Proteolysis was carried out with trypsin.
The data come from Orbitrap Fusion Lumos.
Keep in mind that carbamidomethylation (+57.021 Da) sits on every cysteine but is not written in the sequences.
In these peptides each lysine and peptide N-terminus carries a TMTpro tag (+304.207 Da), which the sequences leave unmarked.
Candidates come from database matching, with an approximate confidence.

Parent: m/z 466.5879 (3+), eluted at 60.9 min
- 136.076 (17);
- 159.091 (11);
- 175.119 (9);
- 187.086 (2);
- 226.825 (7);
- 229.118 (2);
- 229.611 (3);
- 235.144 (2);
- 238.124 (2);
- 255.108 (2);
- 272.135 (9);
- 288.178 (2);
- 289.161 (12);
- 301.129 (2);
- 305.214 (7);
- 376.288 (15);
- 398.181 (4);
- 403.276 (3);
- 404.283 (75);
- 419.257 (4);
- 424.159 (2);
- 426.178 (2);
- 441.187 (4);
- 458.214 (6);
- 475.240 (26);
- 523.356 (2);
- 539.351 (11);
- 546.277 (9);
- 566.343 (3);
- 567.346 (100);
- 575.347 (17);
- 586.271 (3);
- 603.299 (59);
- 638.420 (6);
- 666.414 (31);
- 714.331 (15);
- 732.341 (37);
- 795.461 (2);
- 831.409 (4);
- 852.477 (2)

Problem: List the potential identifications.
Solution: VYVEGAWNR (99%)

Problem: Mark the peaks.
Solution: 175.119 = y1, 289.161 = y2, 475.240 = y3, 238.124 = y3²⁺, 546.277 = y4, 603.299 = y5, 732.341 = y6, 831.409 = y7, 404.283 = b1, 567.346 = b2, 666.414 = b3, 795.461 = b4, 852.477 = b5, 272.135 = y2-NH3, 458.214 = y3-NH3, 229.611 = y3-NH3²⁺, 586.271 = y5-NH3, 714.331 = y6-H2O, 376.288 = a1, 539.351 = a2, 638.420 = a3, 229.118 = internal VE, 301.129 = internal WN, 136.076 = imm Y, 159.091 = imm W, 305.214 = cleaved tag